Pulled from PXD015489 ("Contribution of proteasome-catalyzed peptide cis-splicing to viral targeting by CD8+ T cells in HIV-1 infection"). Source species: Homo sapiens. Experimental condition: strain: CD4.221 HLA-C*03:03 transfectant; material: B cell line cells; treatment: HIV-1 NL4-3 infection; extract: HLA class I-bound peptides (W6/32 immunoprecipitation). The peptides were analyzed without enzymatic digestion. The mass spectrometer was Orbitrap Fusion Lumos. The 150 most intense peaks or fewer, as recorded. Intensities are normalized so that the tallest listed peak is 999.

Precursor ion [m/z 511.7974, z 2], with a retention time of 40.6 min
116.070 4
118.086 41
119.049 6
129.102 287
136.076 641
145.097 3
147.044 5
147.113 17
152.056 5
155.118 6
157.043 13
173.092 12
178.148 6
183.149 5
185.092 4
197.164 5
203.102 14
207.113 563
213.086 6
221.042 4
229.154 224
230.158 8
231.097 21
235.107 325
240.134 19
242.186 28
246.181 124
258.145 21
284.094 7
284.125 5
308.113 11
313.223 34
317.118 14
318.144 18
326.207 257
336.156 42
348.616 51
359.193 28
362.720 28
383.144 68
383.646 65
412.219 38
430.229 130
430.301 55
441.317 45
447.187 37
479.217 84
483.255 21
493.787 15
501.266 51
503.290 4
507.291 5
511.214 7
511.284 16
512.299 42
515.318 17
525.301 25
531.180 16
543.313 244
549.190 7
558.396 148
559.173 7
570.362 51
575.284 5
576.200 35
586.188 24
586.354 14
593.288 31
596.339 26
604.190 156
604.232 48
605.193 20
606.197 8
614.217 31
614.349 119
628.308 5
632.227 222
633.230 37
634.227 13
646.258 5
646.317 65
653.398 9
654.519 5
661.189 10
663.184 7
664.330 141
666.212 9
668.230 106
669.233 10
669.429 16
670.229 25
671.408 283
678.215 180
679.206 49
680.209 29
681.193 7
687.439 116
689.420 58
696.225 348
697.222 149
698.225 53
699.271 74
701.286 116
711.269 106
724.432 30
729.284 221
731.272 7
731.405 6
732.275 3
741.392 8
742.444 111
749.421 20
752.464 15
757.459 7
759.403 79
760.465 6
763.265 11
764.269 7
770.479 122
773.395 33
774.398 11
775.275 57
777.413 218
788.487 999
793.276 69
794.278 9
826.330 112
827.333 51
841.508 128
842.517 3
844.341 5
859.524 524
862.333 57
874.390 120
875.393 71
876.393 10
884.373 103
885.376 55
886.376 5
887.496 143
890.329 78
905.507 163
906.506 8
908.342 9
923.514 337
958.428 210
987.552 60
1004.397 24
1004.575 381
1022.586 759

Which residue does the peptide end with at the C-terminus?
Residue: valine (V).

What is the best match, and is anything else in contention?
YATEKALKV (99%)

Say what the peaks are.
118.086 -> y1; 136.076 -> immonium Y; 145.097 -> internal AT-CO; 173.092 -> internal AT; 203.102 -> internal TE-CO; 207.113 -> a2; 213.086 -> internal TE-H2O; 229.154 -> y2-NH3; 230.158 -> y2-NH3 iso1; 231.097 -> internal TE; 235.107 -> b2; 240.134 -> internal EK-H2O; 242.186 -> internal LK; 246.181 -> y2; 258.145 -> internal EK; 313.223 -> internal KAL; 318.144 -> b3-H2O; 336.156 -> b3; 359.193 -> internal TEK; 430.229 -> internal ATEK; 430.301 -> y4; 441.317 -> internal KALK; 447.187 -> b4-H2O; 558.396 -> y5; 575.284 -> b5-H2O; 593.288 -> b5; 646.317 -> b6-H2O; 664.330 -> b6; 669.429 -> y6-H2O; 687.439 -> y6; 749.421 -> a7; 759.403 -> b7-H2O; 770.479 -> y7-H2O; 777.413 -> b7; 788.487 -> y7; 841.508 -> y8-H2O; 842.517 -> y8-H2O iso1; 859.524 -> y8; 887.496 -> b8-H2O; 905.507 -> b8; 906.506 -> b8 iso1; 1022.586 -> p

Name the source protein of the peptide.
Centrosome-associated protein ALMS1 (ALMS1, Q8TCU4), residues 1021 to 1029.